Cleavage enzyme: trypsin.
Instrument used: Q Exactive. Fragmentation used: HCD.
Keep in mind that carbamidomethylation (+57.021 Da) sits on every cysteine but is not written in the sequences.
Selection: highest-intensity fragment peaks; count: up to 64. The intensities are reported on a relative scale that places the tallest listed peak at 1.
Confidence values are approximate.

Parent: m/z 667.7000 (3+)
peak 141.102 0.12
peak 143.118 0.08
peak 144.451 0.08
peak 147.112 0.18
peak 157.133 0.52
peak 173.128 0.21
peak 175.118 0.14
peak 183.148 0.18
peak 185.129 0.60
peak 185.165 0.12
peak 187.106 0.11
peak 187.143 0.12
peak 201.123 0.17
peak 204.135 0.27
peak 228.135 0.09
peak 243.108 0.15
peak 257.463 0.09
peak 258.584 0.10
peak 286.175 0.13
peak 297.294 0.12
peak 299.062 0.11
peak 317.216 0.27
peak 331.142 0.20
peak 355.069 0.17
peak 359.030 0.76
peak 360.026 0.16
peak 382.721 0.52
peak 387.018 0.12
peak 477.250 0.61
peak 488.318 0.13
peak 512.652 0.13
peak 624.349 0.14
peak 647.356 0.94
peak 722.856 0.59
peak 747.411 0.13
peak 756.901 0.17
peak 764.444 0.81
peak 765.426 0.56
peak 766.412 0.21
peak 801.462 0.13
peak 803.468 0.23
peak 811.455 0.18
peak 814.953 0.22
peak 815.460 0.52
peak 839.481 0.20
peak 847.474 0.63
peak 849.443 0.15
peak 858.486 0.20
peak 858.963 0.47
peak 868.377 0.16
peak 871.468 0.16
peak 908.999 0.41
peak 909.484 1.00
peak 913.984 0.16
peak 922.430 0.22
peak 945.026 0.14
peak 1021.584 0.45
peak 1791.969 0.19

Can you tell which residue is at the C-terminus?
Lysine (K)

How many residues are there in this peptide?
19 residues.

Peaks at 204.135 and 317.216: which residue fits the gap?
The gap amounts to 113.081; the matching residue is leucine or isoleucine (L/I) at residue mass 113.084.

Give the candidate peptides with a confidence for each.
LATSVARPNLMSLGICLGK
Assignment confidence: almost certain, 99%

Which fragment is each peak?
ion	m/z
y1 +K	147.112
y2 +G	204.135
y3 +L	317.216
y4 +C	477.250
y6 +GI	647.356
y8 +SL	847.474
y14²⁺	765.426
y15²⁺ +V	814.953
y17²⁺ +TS	908.999
b2 +LA	185.129
b3 +T	286.175
y2-NH3	187.106
y14-NH3²⁺	756.901
a2	157.133
internal-GIC	331.142

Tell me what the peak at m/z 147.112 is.
At m/z 147.112: y1, corresponding to the last residue (K), charge 1+.

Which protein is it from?
60S ribosome subunit biogenesis protein NIP7 (NIP7, Q08962), residues 54 to 72.

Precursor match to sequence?
The theoretical m/z is 667.7043, which gives an error of -6.4 ppm.